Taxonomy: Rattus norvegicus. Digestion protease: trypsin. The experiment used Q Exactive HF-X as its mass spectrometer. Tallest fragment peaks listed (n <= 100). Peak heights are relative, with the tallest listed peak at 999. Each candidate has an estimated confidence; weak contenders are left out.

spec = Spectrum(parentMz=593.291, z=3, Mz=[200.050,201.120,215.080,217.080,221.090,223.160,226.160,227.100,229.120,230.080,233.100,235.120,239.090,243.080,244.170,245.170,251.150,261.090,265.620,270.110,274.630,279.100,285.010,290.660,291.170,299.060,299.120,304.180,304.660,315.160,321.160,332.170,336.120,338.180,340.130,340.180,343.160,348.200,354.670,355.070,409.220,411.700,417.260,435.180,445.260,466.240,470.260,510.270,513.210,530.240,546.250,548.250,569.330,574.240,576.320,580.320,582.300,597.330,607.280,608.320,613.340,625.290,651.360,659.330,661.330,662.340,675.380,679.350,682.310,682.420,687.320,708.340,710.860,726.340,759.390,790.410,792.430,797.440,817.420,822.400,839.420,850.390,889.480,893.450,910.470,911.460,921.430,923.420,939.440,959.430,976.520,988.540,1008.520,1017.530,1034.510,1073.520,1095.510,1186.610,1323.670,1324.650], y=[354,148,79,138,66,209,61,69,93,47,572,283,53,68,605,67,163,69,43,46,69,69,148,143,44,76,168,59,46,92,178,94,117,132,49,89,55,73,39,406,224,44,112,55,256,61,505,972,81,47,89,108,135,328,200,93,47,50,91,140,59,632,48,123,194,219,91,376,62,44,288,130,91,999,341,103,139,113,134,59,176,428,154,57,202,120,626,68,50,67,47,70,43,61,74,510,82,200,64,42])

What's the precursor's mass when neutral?
First m/z − 1.00728, then × 3: 1776.851 Da.

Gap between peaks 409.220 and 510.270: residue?
They sit 101.050 apart, and that matches threonine (T) (residue mass 101.048).

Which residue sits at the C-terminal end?
Arginine (R).

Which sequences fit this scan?
EMPPHIYAITDTAYR
Estimated confidence: 0.99
Could also be: none found

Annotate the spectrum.
y2+ +YR (338.180), y3+ +A (409.220), y4+ +T (510.270), y5+ +D (625.290), y6+ +T (726.340), y7+ +I (839.420), y8+ +A (910.470), y9+ +Y (1073.520), y10+ +I (1186.610), y11+ +H (1323.670), y11++ (662.340), y12++ +P (710.860), y13++ +P (759.390), b2+ +EM (261.090), b8+ (939.440), y2-NH3+ (321.160), y5-H2O+ (607.280), y6-H2O+ (708.340), y6-H2O++ (354.670), y7-NH3+ (822.400), y7-NH3++ (411.700), y8-NH3+ (893.450), b2-H2O+ (243.080), b3-H2O+ (340.130), b5-H2O+ (574.240), b6-H2O+ (687.320), b7-H2O+ (850.390), b8-H2O+ (921.430), b9-H2O+ (1034.510), a2+ (233.100), int TD (217.080), int PH (235.120), int HI (251.150), int PPH (332.170), int PHI (348.200), int PHIYA (582.300), int PPHIY (608.320)